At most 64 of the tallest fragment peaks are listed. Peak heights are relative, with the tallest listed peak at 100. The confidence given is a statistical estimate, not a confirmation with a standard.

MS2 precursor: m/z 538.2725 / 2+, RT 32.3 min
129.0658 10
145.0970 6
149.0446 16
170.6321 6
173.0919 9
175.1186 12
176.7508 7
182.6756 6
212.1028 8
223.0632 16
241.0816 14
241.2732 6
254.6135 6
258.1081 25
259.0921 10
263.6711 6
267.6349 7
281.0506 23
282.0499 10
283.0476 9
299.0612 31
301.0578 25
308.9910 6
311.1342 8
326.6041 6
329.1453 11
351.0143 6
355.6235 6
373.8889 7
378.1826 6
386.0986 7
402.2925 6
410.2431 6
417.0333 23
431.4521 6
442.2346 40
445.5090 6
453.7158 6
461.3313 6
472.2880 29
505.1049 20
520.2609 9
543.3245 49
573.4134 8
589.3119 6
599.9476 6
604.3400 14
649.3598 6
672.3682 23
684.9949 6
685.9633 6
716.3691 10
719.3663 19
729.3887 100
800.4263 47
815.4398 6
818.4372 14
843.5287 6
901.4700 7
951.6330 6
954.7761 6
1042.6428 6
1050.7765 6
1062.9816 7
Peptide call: SSTAGEAPSLR
Match probability: 99%
Could also be: none
Modified residues: none | Formula: C43H74N14O18 | Mass error: -0.1 ppm | Matched intensity: 43% | Protein match: CobW C-terminal domain-containing protein (CHLRE_01g052000v5, A0A2K3E861) | Protein positions: 280-290 | Neutral mass: 1074.530 Da
Fragment ions: 129.0658 internal-AG | 145.0970 internal-TA-CO | 173.0919 internal-TA | 175.1186 y1+ | 258.1081 b3-H2O+ | 329.1453 b4-H2O+ | 442.2346 y9-H2O++ | 472.2880 y4+ | 543.3245 y5+ | 672.3682 y6+ | 729.3887 y7+ | 800.4263 y8+ | 901.4700 y9+

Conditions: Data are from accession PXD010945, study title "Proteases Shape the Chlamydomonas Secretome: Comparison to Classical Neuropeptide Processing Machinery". Sampled organism(s): Chlamydomonas reinhardtii. The sample: material: soluble secretome of mating gametes; extract: SDS-PAGE gel slice, tryptic digest. Peptides were generated by digestion with trypsin. Spectra from Orbitrap Fusion.